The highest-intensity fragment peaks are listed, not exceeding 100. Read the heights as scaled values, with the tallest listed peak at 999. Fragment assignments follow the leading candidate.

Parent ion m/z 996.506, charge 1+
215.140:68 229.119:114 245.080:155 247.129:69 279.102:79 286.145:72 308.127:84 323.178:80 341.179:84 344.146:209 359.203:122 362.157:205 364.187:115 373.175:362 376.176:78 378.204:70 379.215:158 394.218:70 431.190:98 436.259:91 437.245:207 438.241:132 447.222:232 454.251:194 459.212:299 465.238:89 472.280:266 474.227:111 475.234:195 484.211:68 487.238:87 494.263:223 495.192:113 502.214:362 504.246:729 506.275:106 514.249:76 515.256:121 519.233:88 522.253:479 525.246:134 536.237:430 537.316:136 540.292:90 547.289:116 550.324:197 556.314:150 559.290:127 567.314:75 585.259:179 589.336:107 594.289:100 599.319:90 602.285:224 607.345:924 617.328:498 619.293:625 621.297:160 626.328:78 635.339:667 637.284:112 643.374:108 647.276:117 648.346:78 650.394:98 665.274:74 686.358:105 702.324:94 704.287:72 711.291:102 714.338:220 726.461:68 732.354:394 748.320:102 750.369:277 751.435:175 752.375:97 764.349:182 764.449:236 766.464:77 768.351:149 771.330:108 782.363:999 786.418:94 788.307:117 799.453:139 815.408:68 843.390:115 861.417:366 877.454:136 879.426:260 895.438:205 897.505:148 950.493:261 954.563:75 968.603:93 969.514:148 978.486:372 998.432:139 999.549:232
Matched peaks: 247.13 [y_2], 362.16 [y_3], 475.23 [y_4], 619.29 [y_6], 782.36 [y_7], 895.44 [y_8], 215.14 [b_2], 378.20 [b_3], 465.24 [b_4], 522.25 [b_5], 635.34 [b_6], 750.37 [b_7], 879.43 [b_8], 229.12 [y_2-H2O], 344.15 [y_3-H2O], 514.25 [y_5-H2O], 764.35 [y_7-H2O], 877.45 [y_8-H2O], 447.22 [b_4-H2O], 504.25 [b_5-H2O], 617.33 [b_6-H2O], 732.35 [b_7-H2O], 861.42 [b_8-H2O], 437.25 [a_4], 494.26 [a_5], 607.35 [a_6], 978.49 [p-H2O], 286.15 [int. GLD], 308.13 [int. YSG], 364.19 [int. LYS], 373.18 [int. SGLD], 438.24 [a_4 isotope]
Match: TLYSGLDEV
Estimated probability: 99%
Not ruled out: none found
Elemental formula: C44H69N9O17
Monoisotopic mass: 995.4811 Da
Backbone bonds with an ion: 8 of 8
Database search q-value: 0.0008
From protein: Cyclic AMP-dependent transcription factor ATF-6 beta (ATF6B, Q99941)
Residues: 33-41
Species: Homo sapiens
Precursor neutral mass: 995.499 Da
Residues the ladder does not order: none

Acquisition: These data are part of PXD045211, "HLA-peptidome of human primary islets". In terms of species, the sample is from Homo sapiens. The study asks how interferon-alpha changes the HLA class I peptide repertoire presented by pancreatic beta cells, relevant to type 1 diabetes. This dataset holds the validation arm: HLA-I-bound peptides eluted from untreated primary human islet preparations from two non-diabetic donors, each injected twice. Conditions of this sample: material: pancreatic islets; clinical group: non-diabetic donor; treatment: none (untreated); extract: HLA class I-bound peptides (W6/32 immunoprecipitation). Data were acquired on peptides that had not been treated with a protease. The experiment used timsTOF SCP as its mass spectrometer.